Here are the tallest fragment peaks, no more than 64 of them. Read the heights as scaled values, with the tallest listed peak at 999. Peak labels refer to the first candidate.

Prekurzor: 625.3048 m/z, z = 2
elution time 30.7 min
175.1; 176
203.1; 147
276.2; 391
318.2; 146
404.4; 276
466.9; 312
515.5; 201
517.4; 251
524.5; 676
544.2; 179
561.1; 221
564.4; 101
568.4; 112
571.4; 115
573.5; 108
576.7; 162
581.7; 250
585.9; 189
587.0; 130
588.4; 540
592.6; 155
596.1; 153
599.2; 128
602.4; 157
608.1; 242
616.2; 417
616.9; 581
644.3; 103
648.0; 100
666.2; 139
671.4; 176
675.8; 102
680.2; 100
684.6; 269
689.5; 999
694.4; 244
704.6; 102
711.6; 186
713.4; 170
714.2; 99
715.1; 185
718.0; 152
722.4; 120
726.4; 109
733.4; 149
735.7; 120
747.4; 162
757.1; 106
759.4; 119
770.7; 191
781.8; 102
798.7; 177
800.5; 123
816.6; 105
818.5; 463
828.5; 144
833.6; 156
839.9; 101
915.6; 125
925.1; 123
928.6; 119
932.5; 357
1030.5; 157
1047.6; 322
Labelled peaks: 276.2 y2 +TR, 404.4 y3 +K, 517.4 y4 +L, 588.4 y5 +A, 689.5 y6 +T, 818.5 y7 +E, 932.5 y8 +N, 466.9 y8++, 1047.6 y9 +D, 524.5 y9++, 203.1 b2 +SD, 318.2 b3 +D, 733.4 b7, 671.4 y6-H2O, 800.5 y7-H2O, 1030.5 y9-NH3, 544.2 b5-NH3, 644.3 b6-H2O, 828.5 b8-H2O, 175.1 y1 or a2, 616.2 prec-H2O++
Top hit: SDDNETALKTR 99%
Theoretical neutral mass: 1248.5946 Da
Error: +0.4 ppm
Bonds covered: 8 of 10
Protein match: Adenylate kinase 2, mitochondrial (AK2, A0A6J0U8C5)
Observed mass: 1248.595 Da

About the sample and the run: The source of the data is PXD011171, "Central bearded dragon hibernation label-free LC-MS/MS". Derived from Pogona vitticeps. Digest: trypsin. Acquisition was done on Orbitrap Fusion Lumos. Fragment tolerance: 0.5 m/z.